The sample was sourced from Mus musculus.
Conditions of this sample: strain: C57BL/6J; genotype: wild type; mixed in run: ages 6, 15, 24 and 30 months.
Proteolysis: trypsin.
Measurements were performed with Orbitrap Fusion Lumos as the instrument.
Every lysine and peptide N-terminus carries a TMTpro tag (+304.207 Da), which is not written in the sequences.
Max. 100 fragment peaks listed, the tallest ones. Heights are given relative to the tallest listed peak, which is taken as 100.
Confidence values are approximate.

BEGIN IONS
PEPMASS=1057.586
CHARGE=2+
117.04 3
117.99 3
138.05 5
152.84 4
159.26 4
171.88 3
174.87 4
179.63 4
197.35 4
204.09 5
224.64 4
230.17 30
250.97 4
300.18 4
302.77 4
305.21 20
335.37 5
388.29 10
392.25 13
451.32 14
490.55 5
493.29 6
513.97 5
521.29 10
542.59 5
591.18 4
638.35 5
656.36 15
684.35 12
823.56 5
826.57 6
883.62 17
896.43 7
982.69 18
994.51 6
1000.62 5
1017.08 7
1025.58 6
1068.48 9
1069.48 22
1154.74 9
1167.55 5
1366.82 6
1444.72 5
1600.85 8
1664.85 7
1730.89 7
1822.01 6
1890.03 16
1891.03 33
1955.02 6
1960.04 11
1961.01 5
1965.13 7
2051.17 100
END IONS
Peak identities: y1 +K 451.32; y2 +K 883.62; y3 +V 982.69; y5 +GD 1154.74; b1 +S 392.25; b2 +E 521.29; b3 +Y 684.35; y7-CH4SO 1366.82; b5-CH4SO 896.43; b7-CH4SO 1068.48; b8-CH4SO 1167.55; a2 493.29; a3 656.36; parent-CH4SO++ 1025.58; tag ion 305.21
Putative peptide: SEYM(+15.99)EGDVKK, probability 99%
Modifications: oxidation on M4
Calculated monoisotopic mass: 2113.1547 Da
Intensity explained: 30%
Protein match: Aminopeptidase N (Anpep, P97449)
Species: Mus musculus
Precursor neutral mass: 2113.157 Da